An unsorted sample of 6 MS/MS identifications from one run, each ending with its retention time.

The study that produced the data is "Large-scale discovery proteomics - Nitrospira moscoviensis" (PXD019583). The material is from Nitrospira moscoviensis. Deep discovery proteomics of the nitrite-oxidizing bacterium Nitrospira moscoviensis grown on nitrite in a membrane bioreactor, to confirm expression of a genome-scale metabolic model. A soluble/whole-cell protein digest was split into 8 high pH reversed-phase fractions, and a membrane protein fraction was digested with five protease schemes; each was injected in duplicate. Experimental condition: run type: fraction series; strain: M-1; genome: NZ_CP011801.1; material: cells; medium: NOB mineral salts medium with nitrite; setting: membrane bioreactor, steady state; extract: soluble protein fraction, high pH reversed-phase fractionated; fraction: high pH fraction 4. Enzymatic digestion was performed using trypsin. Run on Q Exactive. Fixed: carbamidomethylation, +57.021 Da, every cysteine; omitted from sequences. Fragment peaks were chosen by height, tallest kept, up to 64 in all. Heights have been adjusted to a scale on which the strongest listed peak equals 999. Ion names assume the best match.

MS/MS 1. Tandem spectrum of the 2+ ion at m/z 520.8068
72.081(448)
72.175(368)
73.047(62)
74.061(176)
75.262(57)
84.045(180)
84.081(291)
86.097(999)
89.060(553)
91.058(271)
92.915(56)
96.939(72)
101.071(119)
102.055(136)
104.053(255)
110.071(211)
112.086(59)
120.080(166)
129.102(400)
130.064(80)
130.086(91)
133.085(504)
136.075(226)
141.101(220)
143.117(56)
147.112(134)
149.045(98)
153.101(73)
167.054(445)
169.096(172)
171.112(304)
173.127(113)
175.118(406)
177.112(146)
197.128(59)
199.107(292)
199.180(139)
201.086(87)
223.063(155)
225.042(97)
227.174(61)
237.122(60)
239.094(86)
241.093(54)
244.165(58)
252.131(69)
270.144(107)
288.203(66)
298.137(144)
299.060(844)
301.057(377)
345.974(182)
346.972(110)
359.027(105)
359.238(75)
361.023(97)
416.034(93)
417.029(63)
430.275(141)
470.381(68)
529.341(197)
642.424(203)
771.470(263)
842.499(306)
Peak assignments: [(175.118, "y1 +R"), (288.203, "y2 +L"), (359.238, "y3 +A"), (430.275, "y4 +A"), (529.341, "y5 +V"), (642.424, "y6 +I"), (771.470, "y7 +E"), (842.499, "y8 +A"), (199.107, "b2 +TP"), (270.144, "b3 +A"), (252.131, "b3-H2O"), (74.061, "a1"), (171.112, "a2"), (298.137, "PAE internal"), (72.081, "imm. V"), (84.045, "imm. E-H2O"), (86.097, "imm. L/I"), (102.055, "imm. E"), (112.086, "imm. R-NH3")]
Best match: TPAEIVAALR, probability 99%
Retention time: 56.1 min

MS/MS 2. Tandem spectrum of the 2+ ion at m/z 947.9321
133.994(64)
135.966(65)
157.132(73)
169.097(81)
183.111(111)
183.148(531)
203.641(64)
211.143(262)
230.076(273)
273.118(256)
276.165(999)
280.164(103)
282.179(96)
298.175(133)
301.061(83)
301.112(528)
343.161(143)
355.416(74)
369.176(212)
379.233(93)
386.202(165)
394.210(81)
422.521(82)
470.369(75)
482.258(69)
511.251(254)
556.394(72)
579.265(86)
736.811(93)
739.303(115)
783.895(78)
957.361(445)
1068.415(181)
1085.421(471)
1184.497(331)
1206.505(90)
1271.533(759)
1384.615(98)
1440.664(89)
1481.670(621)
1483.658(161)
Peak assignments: [(276.165, "y2 +TR"), (579.265, "y5 +STD"), (739.303, "y6 +C"), (957.361, "y8 +SM"), (1085.421, "y9 +Q"), (1184.497, "y10 +V"), (1271.533, "y11 +S"), (1384.615, "y12 +I"), (1481.670, "y13 +P"), (343.161, "b4"), (511.251, "b6 +AP"), (1068.415, "y9-NH3"), (169.097, "AP internal"), (183.148, "PI-CO internal"), (211.143, "PI internal"), (230.076, "GGD internal"), (280.164, "PIS-H2O internal"), (282.179, "API internal"), (298.175, "PIS internal"), (301.112, "GGDA internal")]
Best match: IGGDAPISVQSMCSTDTR, probability 99%
Retention time: 53.9 min

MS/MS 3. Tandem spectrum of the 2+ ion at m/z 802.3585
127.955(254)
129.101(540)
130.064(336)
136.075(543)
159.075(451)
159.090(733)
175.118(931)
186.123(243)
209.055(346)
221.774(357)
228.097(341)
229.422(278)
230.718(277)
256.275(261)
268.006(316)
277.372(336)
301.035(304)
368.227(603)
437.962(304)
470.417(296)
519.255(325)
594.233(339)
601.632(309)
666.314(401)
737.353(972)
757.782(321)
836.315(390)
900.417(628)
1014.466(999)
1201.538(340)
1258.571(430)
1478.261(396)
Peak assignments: [(175.118, "y1 +R"), (519.255, "y4 +NTE"), (666.314, "y5 +F"), (737.353, "y6 +A"), (900.417, "y7 +Y"), (1014.466, "y8 +N"), (159.075, "b2 +TG"), (228.097, "b3-H2O"), (136.075, "imm. Y"), (159.090, "imm. W")]
Best match: TGSTGWNYAFNTER, probability 99%
Retention time: 56.8 min

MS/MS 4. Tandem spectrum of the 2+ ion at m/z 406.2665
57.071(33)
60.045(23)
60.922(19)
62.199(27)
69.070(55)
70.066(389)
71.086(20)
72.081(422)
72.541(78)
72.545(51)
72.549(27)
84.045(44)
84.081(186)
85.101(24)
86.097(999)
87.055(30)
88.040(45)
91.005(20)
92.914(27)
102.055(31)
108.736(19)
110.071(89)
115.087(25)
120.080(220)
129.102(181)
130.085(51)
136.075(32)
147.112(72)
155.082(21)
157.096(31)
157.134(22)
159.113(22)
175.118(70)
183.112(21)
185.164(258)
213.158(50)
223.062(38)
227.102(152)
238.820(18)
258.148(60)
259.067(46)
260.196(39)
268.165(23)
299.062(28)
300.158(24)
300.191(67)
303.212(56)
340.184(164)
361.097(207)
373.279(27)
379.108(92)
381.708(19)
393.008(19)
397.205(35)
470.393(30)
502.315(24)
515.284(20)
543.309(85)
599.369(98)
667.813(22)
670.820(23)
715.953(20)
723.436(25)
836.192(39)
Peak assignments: [(147.112, "y1 +K"), (260.196, "y2 +I"), (373.279, "y3 +L"), (502.315, "y4 +E"), (599.369, "y5 +P"), (300.191, "y5^2"), (213.158, "b2 +IV"), (129.102, "y1-H2O"), (130.085, "y1-NH3"), (185.164, "a2"), (227.102, "PE internal"), (340.184, "PEL internal"), (70.066, "imm. P"), (72.081, "imm. V"), (84.045, "imm. E-H2O"), (84.081, "imm. K-NH3"), (86.097, "imm. L/I"), (102.055, "imm. E")]
Best match: IVPELIK, probability 99%
Retention time: 39.5 min

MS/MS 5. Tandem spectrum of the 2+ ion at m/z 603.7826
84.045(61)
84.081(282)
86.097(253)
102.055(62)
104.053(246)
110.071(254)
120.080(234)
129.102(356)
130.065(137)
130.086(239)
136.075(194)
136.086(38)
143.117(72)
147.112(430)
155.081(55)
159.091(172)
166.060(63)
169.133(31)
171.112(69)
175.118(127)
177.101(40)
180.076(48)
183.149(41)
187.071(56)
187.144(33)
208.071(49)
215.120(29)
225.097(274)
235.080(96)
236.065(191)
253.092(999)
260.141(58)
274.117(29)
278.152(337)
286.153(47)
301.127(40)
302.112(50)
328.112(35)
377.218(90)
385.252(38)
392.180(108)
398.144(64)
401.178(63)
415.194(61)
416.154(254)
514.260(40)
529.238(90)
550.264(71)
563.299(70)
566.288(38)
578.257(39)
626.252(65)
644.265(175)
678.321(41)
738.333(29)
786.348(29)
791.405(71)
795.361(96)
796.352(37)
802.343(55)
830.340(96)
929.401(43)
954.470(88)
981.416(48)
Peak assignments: [(147.112, "y1 +K"), (278.152, "y2 +M"), (377.218, "y3 +V"), (563.299, "y4 +W"), (678.321, "y5 +D"), (791.405, "y6 +L"), (954.470, "y7 +Y"), (253.092, "b2 +DH"), (416.154, "b3 +Y"), (529.238, "b4 +L"), (644.265, "b5 +D"), (830.340, "b6 +W"), (929.401, "b7 +V"), (129.102, "y1-H2O"), (130.086, "y1-NH3"), (260.141, "y2-H2O"), (235.080, "b2-H2O"), (398.144, "b3-H2O"), (626.252, "b5-H2O"), (225.097, "a2"), (802.343, "a6"), (274.117, "DW-CO internal"), (286.153, "WV internal"), (301.127, "HY internal"), (302.112, "DW internal"), (392.180, "YLD internal"), (401.178, "DWV internal"), (415.194, "LDW internal"), (514.260, "LDWV internal"), (578.257, "YLDW internal"), (84.081, "imm. K-NH3"), (86.097, "imm. L/I"), (104.053, "imm. M"), (110.071, "imm. H"), (136.075, "imm. Y"), (159.091, "imm. W")]
Best match: DHYLDWVMK, probability 99%
Retention time: 65.7 min

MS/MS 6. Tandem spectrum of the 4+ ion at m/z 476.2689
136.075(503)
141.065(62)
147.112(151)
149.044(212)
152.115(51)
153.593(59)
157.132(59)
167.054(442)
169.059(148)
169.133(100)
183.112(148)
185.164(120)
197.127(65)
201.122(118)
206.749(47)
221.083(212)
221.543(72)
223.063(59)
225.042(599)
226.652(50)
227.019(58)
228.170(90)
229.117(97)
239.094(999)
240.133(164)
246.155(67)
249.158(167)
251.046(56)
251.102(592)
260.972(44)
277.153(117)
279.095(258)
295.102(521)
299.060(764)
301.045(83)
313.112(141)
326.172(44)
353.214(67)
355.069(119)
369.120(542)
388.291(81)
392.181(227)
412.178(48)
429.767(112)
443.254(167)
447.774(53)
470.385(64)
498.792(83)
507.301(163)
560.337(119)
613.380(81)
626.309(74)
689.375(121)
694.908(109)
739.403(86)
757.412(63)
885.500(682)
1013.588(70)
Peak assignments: [(147.112, "y1 +K"), (388.291, "y3 +KL"), (560.337, "y5 +GD"), (689.375, "y6 +E"), (885.500, "y8 +PV"), (443.254, "y8^2"), (1013.588, "y9 +K"), (507.301, "y9^2"), (613.380, "y11^2 +LV"), (694.908, "y12^2 +Y"), (498.792, "y9-NH3^2"), (169.059, "b2-H2O"), (326.172, "PVE internal"), (392.181, "LDY internal"), (626.309, "PVEGDK internal"), (136.075, "imm. Y")]
Best match: EGVLDYLVKPVEGDKLK, probability 99%
Retention time: 72.7 min